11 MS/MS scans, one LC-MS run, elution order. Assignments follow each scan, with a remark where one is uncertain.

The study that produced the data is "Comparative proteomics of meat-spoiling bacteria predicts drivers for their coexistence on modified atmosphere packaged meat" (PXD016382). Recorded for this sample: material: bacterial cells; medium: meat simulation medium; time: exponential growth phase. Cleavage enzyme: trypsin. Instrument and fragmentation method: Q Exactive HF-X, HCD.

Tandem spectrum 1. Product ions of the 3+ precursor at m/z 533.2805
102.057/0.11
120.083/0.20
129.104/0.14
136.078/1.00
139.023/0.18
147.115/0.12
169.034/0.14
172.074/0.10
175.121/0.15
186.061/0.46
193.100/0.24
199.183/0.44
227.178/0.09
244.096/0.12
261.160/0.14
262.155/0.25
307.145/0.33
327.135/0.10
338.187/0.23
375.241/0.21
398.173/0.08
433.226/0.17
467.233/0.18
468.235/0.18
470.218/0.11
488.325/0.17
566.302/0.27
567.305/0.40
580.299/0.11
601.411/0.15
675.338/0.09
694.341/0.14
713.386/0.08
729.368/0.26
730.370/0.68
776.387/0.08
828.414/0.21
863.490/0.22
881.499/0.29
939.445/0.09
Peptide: IIDGATAQN[Deamidated]AMNHIK
Posterior probability: 55%
Runners-up: IIDGATAQNAMN[Deamidated]HIK, probability 5%
Too few site-determining ions to place the modification firmly.
Identified fragments (best match):
102.057/0.11 <unassigned>
120.083/0.20 <unassigned>
129.104/0.14 <unassigned>
136.078/1.00 <unassigned>
139.023/0.18 <unassigned>
147.115/0.12 <y1>
169.034/0.14 <unassigned>
172.074/0.10 <unassigned>
175.121/0.15 <unassigned>
186.061/0.46 <unassigned>
193.100/0.24 <unassigned>
199.183/0.44 <a2>
227.178/0.09 <b2>
244.096/0.12 <unassigned>
261.160/0.14 <unassigned>
262.155/0.25 <unassigned>
307.145/0.33 <unassigned>
327.135/0.10 <unassigned>
338.187/0.23 <unassigned>
375.241/0.21 <unassigned>
398.173/0.08 <unassigned>
433.226/0.17 <unassigned>
467.233/0.18 <unassigned>
468.235/0.18 <unassigned>
470.218/0.11 <y8-NH3^2>
488.325/0.17 <unassigned>
566.302/0.27 <unassigned>
567.305/0.40 <unassigned>
580.299/0.11 <unassigned>
601.411/0.15 <unassigned>
675.338/0.09 <unassigned>
694.341/0.14 <unassigned>
713.386/0.08 <y6>
729.368/0.26 <unassigned>
730.370/0.68 <unassigned>
776.387/0.08 <unassigned>
828.414/0.21 <y7>
863.490/0.22 <unassigned>
881.499/0.29 <unassigned>
939.445/0.09 <b10-NH3>

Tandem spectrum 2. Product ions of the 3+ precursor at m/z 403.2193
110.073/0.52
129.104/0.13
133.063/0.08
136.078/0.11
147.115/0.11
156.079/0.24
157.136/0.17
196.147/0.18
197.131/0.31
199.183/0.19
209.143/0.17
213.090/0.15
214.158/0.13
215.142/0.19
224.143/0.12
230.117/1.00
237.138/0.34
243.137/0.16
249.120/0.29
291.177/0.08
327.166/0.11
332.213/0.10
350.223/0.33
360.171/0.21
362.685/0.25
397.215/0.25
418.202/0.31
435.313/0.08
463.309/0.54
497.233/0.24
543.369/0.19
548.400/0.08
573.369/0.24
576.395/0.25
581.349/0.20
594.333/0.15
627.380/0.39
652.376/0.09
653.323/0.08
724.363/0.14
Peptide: QLLEAGVHFGH
Posterior probability: 99%
Stretches of unproven order: Q1-E4, G6-V7, F9-G10
Identified fragments:
110.073/0.52 <immonium H>
129.104/0.13 <unassigned>
133.063/0.08 <unassigned>
136.078/0.11 <unassigned>
147.115/0.11 <unassigned>
156.079/0.24 <y1>
157.136/0.17 <unassigned>
196.147/0.18 <unassigned>
197.131/0.31 <unassigned>
199.183/0.19 <unassigned>
209.143/0.17 <unassigned>
213.090/0.15 <unassigned>
214.158/0.13 <a2>
215.142/0.19 <unassigned>
224.143/0.12 <b2-H2O>
230.117/1.00 <unassigned>
237.138/0.34 <unassigned>
243.137/0.16 <unassigned>
249.120/0.29 <y4^2>
291.177/0.08 <unassigned>
327.166/0.11 <y6^2>
332.213/0.10 <unassigned>
350.223/0.33 <unassigned>
360.171/0.21 <y3>
362.685/0.25 <y7^2>
397.215/0.25 <precursor-H2O^3>
418.202/0.31 <y8-H2O^2>
435.313/0.08 <unassigned>
463.309/0.54 <unassigned>
497.233/0.24 <y4>
543.369/0.19 <unassigned>
548.400/0.08 <unassigned>
573.369/0.24 <unassigned>
576.395/0.25 <unassigned>
581.349/0.20 <unassigned>
594.333/0.15 <b6-H2O>
627.380/0.39 <unassigned>
652.376/0.09 <unassigned>
653.323/0.08 <y6>
724.363/0.14 <y7>

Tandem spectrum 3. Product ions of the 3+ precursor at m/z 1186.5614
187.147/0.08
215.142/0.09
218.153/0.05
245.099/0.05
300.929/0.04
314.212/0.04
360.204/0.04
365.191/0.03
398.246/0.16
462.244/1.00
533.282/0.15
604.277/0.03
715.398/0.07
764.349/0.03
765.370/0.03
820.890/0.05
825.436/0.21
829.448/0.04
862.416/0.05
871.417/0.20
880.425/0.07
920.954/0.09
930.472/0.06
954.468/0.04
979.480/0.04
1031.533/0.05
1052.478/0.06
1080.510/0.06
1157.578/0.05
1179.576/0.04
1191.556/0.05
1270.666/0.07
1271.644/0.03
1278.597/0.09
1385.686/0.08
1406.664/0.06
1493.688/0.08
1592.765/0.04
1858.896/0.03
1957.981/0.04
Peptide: no reliable match

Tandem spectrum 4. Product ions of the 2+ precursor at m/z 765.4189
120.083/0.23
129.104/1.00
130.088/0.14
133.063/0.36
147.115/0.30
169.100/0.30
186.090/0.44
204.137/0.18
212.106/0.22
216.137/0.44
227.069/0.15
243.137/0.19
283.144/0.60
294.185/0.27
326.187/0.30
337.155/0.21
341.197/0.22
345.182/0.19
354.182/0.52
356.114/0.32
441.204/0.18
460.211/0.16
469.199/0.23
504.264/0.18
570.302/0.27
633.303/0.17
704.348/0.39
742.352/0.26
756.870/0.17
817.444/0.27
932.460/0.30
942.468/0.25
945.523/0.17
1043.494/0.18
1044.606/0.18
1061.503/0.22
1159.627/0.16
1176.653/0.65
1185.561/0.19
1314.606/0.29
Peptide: ANPAPPVGPALGQAGVN
Posterior probability: 65%
Identified fragments:
120.083/0.23 <unassigned>
129.104/1.00 <unassigned>
130.088/0.14 <unassigned>
133.063/0.36 <y1>
147.115/0.30 <unassigned>
169.100/0.30 <unassigned>
186.090/0.44 <b2>
204.137/0.18 <unassigned>
212.106/0.22 <unassigned>
216.137/0.44 <unassigned>
227.069/0.15 <unassigned>
243.137/0.19 <unassigned>
283.144/0.60 <b3>
294.185/0.27 <internal PPV>
326.187/0.30 <a4>
337.155/0.21 <b4-NH3>
341.197/0.22 <unassigned>
345.182/0.19 <unassigned>
354.182/0.52 <b4>
356.114/0.32 <unassigned>
441.204/0.18 <unassigned>
460.211/0.16 <unassigned>
469.199/0.23 <unassigned>
504.264/0.18 <unassigned>
570.302/0.27 <unassigned>
633.303/0.17 <unassigned>
704.348/0.39 <unassigned>
742.352/0.26 <unassigned>
756.870/0.17 <unassigned>
817.444/0.27 <unassigned>
932.460/0.30 <unassigned>
942.468/0.25 <unassigned>
945.523/0.17 <unassigned>
1043.494/0.18 <unassigned>
1044.606/0.18 <unassigned>
1061.503/0.22 <unassigned>
1159.627/0.16 <y13-NH3>
1176.653/0.65 <y13>
1185.561/0.19 <unassigned>
1314.606/0.29 <unassigned>

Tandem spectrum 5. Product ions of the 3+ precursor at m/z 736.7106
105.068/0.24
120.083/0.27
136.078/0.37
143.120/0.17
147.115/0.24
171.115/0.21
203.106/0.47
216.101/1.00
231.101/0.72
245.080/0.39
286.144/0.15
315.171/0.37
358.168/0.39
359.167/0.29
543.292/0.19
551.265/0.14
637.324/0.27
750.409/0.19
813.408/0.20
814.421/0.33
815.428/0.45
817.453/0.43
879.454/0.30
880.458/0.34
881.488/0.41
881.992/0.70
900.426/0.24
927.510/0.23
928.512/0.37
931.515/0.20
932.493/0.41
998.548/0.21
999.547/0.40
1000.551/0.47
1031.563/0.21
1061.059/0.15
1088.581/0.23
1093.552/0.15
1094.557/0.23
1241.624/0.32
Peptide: NAHDLPIVAYNVSGEYAM[Oxidation]VK via the M+1 peak
Posterior probability: 70%
Identified fragments:
105.068/0.24 <unassigned>
120.083/0.27 <unassigned>
136.078/0.37 <immonium Y>
143.120/0.17 <unassigned>
147.115/0.24 <y1>
171.115/0.21 <unassigned>
203.106/0.47 <unassigned>
216.101/1.00 <unassigned>
231.101/0.72 <unassigned>
245.080/0.39 <unassigned>
286.144/0.15 <unassigned>
315.171/0.37 <unassigned>
358.168/0.39 <unassigned>
359.167/0.29 <unassigned>
543.292/0.19 <unassigned>
551.265/0.14 <b5>
637.324/0.27 <unassigned>
750.409/0.19 <unassigned>
813.408/0.20 <unassigned>
814.421/0.33 <unassigned>
815.428/0.45 <unassigned>
817.453/0.43 <unassigned>
879.454/0.30 <unassigned>
880.458/0.34 <unassigned>
881.488/0.41 <unassigned>
881.992/0.70 <unassigned>
900.426/0.24 <y8>
927.510/0.23 <unassigned>
928.512/0.37 <unassigned>
931.515/0.20 <b9>
932.493/0.41 <unassigned>
998.548/0.21 <unassigned>
999.547/0.40 <unassigned>
1000.551/0.47 <unassigned>
1031.563/0.21 <unassigned>
1061.059/0.15 <unassigned>
1088.581/0.23 <unassigned>
1093.552/0.15 <unassigned>
1094.557/0.23 <unassigned>
1241.624/0.32 <unassigned>

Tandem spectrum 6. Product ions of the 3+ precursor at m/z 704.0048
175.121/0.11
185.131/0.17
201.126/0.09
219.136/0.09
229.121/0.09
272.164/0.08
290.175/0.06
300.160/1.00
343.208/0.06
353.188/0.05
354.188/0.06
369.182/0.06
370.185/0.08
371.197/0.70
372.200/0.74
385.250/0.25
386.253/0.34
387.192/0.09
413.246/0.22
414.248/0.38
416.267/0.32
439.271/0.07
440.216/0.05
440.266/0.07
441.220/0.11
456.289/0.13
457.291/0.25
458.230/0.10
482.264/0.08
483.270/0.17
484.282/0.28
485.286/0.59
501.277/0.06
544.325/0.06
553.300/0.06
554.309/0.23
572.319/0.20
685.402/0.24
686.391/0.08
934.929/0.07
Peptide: AGIN[Deamidated]TVQELADKSEEDMMK
Posterior probability: 25%
Identified fragments:
175.121/0.11 <unassigned>
185.131/0.17 <unassigned>
201.126/0.09 <unassigned>
219.136/0.09 <unassigned>
229.121/0.09 <unassigned>
272.164/0.08 <unassigned>
290.175/0.06 <unassigned>
300.160/1.00 <unassigned>
343.208/0.06 <unassigned>
353.188/0.05 <unassigned>
354.188/0.06 <unassigned>
369.182/0.06 <unassigned>
370.185/0.08 <unassigned>
371.197/0.70 <unassigned>
372.200/0.74 <unassigned>
385.250/0.25 <unassigned>
386.253/0.34 <unassigned>
387.192/0.09 <unassigned>
413.246/0.22 <unassigned>
414.248/0.38 <unassigned>
416.267/0.32 <unassigned>
439.271/0.07 <unassigned>
440.216/0.05 <b5-H2O>
440.266/0.07 <unassigned>
441.220/0.11 <unassigned>
456.289/0.13 <unassigned>
457.291/0.25 <unassigned>
458.230/0.10 <b5>
482.264/0.08 <unassigned>
483.270/0.17 <unassigned>
484.282/0.28 <unassigned>
485.286/0.59 <unassigned>
501.277/0.06 <unassigned>
544.325/0.06 <unassigned>
553.300/0.06 <unassigned>
554.309/0.23 <unassigned>
572.319/0.20 <unassigned>
685.402/0.24 <unassigned>
686.391/0.08 <unassigned>
934.929/0.07 <y16^2>

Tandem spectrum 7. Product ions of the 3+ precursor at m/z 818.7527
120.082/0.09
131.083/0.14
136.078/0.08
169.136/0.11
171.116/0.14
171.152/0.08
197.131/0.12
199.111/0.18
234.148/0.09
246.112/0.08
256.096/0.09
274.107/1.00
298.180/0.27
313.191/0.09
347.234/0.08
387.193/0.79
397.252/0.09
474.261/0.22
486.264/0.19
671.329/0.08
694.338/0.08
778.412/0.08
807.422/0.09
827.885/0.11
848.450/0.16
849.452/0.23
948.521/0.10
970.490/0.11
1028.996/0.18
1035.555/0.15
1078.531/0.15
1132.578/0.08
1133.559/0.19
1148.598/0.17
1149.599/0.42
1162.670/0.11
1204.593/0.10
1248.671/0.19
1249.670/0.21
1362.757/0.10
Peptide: TPVIGIDVWEHAYYLNYQNR via the M+3 peak
Posterior probability: 90%
Stretches of unproven order: T1-P2, I4-E10, N16-R20
Identified fragments:
120.082/0.09 <unassigned>
131.083/0.14 <unassigned>
136.078/0.08 <immonium Y>
169.136/0.11 <unassigned>
171.116/0.14 <a2>
171.152/0.08 <unassigned>
197.131/0.12 <unassigned>
199.111/0.18 <b2>
234.148/0.09 <unassigned>
246.112/0.08 <unassigned>
256.096/0.09 <unassigned>
274.107/1.00 <unassigned>
298.180/0.27 <b3>
313.191/0.09 <unassigned>
347.234/0.08 <unassigned>
387.193/0.79 <unassigned>
397.252/0.09 <unassigned>
474.261/0.22 <unassigned>
486.264/0.19 <unassigned>
671.329/0.08 <y10^2>
694.338/0.08 <y5>
778.412/0.08 <unassigned>
807.422/0.09 <y6>
827.885/0.11 <unassigned>
848.450/0.16 <unassigned>
849.452/0.23 <unassigned>
948.521/0.10 <unassigned>
970.490/0.11 <y7>
1028.996/0.18 <unassigned>
1035.555/0.15 <unassigned>
1078.531/0.15 <unassigned>
1132.578/0.08 <unassigned>
1133.559/0.19 <y8>
1148.598/0.17 <unassigned>
1149.599/0.42 <unassigned>
1162.670/0.11 <unassigned>
1204.593/0.10 <y9>
1248.671/0.19 <unassigned>
1249.670/0.21 <unassigned>
1362.757/0.10 <unassigned>

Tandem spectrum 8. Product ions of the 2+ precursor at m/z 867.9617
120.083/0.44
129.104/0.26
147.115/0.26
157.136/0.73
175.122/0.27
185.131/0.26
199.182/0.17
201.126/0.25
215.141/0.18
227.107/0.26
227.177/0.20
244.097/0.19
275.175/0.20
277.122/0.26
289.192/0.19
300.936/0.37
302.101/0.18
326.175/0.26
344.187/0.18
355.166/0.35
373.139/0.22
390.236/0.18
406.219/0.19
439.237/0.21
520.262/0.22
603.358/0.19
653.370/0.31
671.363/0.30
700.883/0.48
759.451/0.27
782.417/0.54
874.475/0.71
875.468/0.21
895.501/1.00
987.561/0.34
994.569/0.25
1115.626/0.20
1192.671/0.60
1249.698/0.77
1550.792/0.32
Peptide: AIN[Deamidated]GEGPTVIETLTYR
Posterior probability: 98%
Stretches of unproven order: A1-I2, N3-E5, P7-T8, T12-L13, T14-Y15
Identified fragments:
120.083/0.44 <unassigned>
129.104/0.26 <unassigned>
147.115/0.26 <unassigned>
157.136/0.73 <a2>
175.122/0.27 <y1>
185.131/0.26 <b2>
199.182/0.17 <unassigned>
201.126/0.25 <internal TV>
215.141/0.18 <internal TL>
227.107/0.26 <unassigned>
227.177/0.20 <unassigned>
244.097/0.19 <internal GEG>
275.175/0.20 <unassigned>
277.122/0.26 <unassigned>
289.192/0.19 <unassigned>
300.936/0.37 <unassigned>
302.101/0.18 <internal N[Deamidated]GE>
326.175/0.26 <internal IET-H2O>
344.187/0.18 <internal IET>
355.166/0.35 <unassigned>
373.139/0.22 <unassigned>
390.236/0.18 <unassigned>
406.219/0.19 <unassigned>
439.237/0.21 <y3>
520.262/0.22 <unassigned>
603.358/0.19 <unassigned>
653.370/0.31 <y5>
671.363/0.30 <unassigned>
700.883/0.48 <unassigned>
759.451/0.27 <unassigned>
782.417/0.54 <y6>
874.475/0.71 <unassigned>
875.468/0.21 <unassigned>
895.501/1.00 <y7>
987.561/0.34 <unassigned>
994.569/0.25 <y8>
1115.626/0.20 <unassigned>
1192.671/0.60 <y10>
1249.698/0.77 <y11>
1550.792/0.32 <y14>

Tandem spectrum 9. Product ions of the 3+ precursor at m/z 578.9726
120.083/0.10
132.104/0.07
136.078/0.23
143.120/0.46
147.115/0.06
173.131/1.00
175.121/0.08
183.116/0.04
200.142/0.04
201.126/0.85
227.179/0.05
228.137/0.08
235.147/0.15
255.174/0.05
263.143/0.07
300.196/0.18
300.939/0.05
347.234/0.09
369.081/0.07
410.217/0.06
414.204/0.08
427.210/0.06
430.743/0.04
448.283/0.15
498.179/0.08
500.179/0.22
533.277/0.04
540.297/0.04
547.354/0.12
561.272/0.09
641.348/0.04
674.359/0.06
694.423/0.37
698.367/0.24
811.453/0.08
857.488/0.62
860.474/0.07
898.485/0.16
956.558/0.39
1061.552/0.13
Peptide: [Carbamidomethyl]-IGADFLYSLGTLHDR
Posterior probability: 70%
Identified fragments:
120.083/0.10 <immonium F>
132.104/0.07 <unassigned>
136.078/0.23 <immonium Y>
143.120/0.46 <a1>
147.115/0.06 <unassigned>
173.131/1.00 <unassigned>
175.121/0.08 <y1>
183.116/0.04 <unassigned>
200.142/0.04 <a2>
201.126/0.85 <unassigned>
227.179/0.05 <unassigned>
228.137/0.08 <b2>
235.147/0.15 <unassigned>
255.174/0.05 <unassigned>
263.143/0.07 <unassigned>
300.196/0.18 <unassigned>
300.939/0.05 <unassigned>
347.234/0.09 <unassigned>
369.081/0.07 <unassigned>
410.217/0.06 <unassigned>
414.204/0.08 <b4>
427.210/0.06 <y3>
430.743/0.04 <unassigned>
448.283/0.15 <unassigned>
498.179/0.08 <unassigned>
500.179/0.22 <unassigned>
533.277/0.04 <a5>
540.297/0.04 <y4>
547.354/0.12 <unassigned>
561.272/0.09 <b5>
641.348/0.04 <y5>
674.359/0.06 <b6>
694.423/0.37 <unassigned>
698.367/0.24 <y6>
811.453/0.08 <y7>
857.488/0.62 <unassigned>
860.474/0.07 <unassigned>
898.485/0.16 <y8>
956.558/0.39 <unassigned>
1061.552/0.13 <y9>

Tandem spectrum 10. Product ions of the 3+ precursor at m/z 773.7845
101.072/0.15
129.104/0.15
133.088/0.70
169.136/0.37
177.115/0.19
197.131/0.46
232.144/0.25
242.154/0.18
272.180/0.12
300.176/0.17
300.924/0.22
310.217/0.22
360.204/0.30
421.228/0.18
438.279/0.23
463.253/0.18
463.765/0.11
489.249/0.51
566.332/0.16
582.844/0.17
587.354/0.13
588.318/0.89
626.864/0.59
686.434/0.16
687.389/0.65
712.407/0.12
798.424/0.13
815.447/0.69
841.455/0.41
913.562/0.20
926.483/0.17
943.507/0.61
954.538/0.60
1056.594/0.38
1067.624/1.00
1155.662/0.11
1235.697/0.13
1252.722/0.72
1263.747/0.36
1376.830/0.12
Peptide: KINN[Deamidated]IQEILPVLQQVVEQGR
Posterior probability: 45%
Runners-up: KIN[Deamidated]NIQEILPVLQQVVEQGR, probability 40%; KINNIQ[Deamidated]EILPVLQQVVEQGR, probability 15%
Too few site-determining ions to place the modification firmly.
Identified fragments (best match):
101.072/0.15 <immonium Q>
129.104/0.15 <unassigned>
133.088/0.70 <unassigned>
169.136/0.37 <internal PV-CO>
177.115/0.19 <unassigned>
197.131/0.46 <internal PV>
232.144/0.25 <y2>
242.154/0.18 <internal IQ>
272.180/0.12 <unassigned>
300.176/0.17 <unassigned>
300.924/0.22 <unassigned>
310.217/0.22 <internal LPV>
360.204/0.30 <y3>
421.228/0.18 <b7^2>
438.279/0.23 <internal PVLQ>
463.253/0.18 <y8-H2O^2>
463.765/0.11 <unassigned>
489.249/0.51 <y4>
566.332/0.16 <b5-H2O>
582.844/0.17 <b10^2>
587.354/0.13 <unassigned>
588.318/0.89 <y5>
626.864/0.59 <y11^2>
686.434/0.16 <unassigned>
687.389/0.65 <y6>
712.407/0.12 <b6>
798.424/0.13 <y7-NH3>
815.447/0.69 <y7>
841.455/0.41 <b7>
913.562/0.20 <unassigned>
926.483/0.17 <y8-NH3>
943.507/0.61 <y8>
954.538/0.60 <b8>
1056.594/0.38 <y9>
1067.624/1.00 <b9>
1155.662/0.11 <y10>
1235.697/0.13 <y11-NH3>
1252.722/0.72 <y11>
1263.747/0.36 <b11>
1376.830/0.12 <b12>

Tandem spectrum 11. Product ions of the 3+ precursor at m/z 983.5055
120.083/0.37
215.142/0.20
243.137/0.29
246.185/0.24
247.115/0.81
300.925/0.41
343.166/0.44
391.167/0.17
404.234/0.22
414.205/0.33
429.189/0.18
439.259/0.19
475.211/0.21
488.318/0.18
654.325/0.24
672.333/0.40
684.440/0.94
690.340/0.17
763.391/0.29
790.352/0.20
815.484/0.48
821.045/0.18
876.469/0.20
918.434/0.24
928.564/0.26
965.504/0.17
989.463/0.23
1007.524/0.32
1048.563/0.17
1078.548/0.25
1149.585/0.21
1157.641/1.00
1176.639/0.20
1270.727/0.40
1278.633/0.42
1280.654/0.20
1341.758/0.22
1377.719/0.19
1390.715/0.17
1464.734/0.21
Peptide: IESTTGTPAMEVFDQAINN[Deamidated]IMPVLEVK
Posterior probability: 45%
Runners-up: IESTTGTPAMEVFDQAIN[Deamidated]NIMPVLEVK, probability 40%
Too few site-determining ions to place the modification firmly.
Identified fragments (best match):
120.083/0.37 <immonium F>
215.142/0.20 <a2>
243.137/0.29 <b2>
246.185/0.24 <y2>
247.115/0.81 <unassigned>
300.925/0.41 <unassigned>
343.166/0.44 <internal INN[Deamidated]>
391.167/0.17 <internal FDQ>
404.234/0.22 <unassigned>
414.205/0.33 <internal AINN[Deamidated]>
429.189/0.18 <internal PAME>
439.259/0.19 <internal PVLE>
475.211/0.21 <unassigned>
488.318/0.18 <y4>
654.325/0.24 <unassigned>
672.333/0.40 <b7-H2O>
684.440/0.94 <y6>
690.340/0.17 <b7>
763.391/0.29 <unassigned>
790.352/0.20 <unassigned>
815.484/0.48 <y7>
821.045/0.18 <unassigned>
876.469/0.20 <unassigned>
918.434/0.24 <unassigned>
928.564/0.26 <y8>
965.504/0.17 <unassigned>
989.463/0.23 <unassigned>
1007.524/0.32 <unassigned>
1048.563/0.17 <unassigned>
1078.548/0.25 <unassigned>
1149.585/0.21 <unassigned>
1157.641/1.00 <y10>
1176.639/0.20 <unassigned>
1270.727/0.40 <y11>
1278.633/0.42 <unassigned>
1280.654/0.20 <unassigned>
1341.758/0.22 <y12>
1377.719/0.19 <unassigned>
1390.715/0.17 <unassigned>
1464.734/0.21 <unassigned>